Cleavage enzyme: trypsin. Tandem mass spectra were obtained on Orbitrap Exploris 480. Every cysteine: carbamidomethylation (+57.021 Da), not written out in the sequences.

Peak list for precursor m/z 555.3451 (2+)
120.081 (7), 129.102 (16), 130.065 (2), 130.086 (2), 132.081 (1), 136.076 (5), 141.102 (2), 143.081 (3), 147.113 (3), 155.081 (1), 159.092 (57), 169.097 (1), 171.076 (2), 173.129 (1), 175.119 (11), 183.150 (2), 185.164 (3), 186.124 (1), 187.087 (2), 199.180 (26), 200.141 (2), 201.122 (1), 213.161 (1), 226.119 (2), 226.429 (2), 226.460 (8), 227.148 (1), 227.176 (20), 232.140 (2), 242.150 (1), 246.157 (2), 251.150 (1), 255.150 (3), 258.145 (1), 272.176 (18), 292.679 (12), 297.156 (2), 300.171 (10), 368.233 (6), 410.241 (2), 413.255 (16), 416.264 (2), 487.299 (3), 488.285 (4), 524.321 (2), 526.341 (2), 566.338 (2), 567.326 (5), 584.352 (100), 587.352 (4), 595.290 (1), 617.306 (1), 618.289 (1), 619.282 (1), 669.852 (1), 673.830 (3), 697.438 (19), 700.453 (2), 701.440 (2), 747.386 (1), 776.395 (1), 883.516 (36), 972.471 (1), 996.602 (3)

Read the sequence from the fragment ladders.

Precursor m/z = 555.3451, charge = 2+, neutral mass = 1108.676 Da.

y-ion ladder, read starting at the C-terminus, from H2O plus a proton (19.018):
y1 175.119: +156.101 = R
y 416.264: +241.145 = a gap, perhaps L/I + Q
y 487.299: +71.035 = A
y 584.352: +97.053 = P
y 697.438: +113.086 = L/I
y 883.516: +186.078 = W
y 996.602: +113.086 = L/I
From the last y ion to the intact peptide (MH+): 113.08 = L/I

Reading from the N-terminal end, the b series starts at a proton (1.007):
b2 227.176: +226.169 = possibly L/I + L/I
b3 413.255: +186.079 = W
b4 526.341: +113.086 = L/I

That gives LLWLPA(241.145 Da)R; these steps do not settle the rest. Each L may be isoleucine.

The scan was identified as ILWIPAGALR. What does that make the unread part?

GAL accounts for the 241.145 gap (calc. 241.143).
Total: 1108.676 Da calculated, 1108.676 Da from the precursor.

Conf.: 99%
Ions assigned:
- 141.102: internal PA-CO
- 159.092: imm(W)
- 169.097: internal PA
- 175.119: y1
- 199.180: a2
- 226.119: internal PAG
- 227.176: b2
- 242.150: internal GAL
- 272.176: internal LW-CO
- 292.679: y6++
- 297.156: internal PAGA
- 300.171: internal LW
- 410.241: internal PAGAL
- 413.255: b3
- 416.264: y4
- 487.299: y5
- 526.341: b4
- 567.326: y6-NH3
- 584.352: y6
- 697.438: y7
- 883.516: y8
- 996.602: y9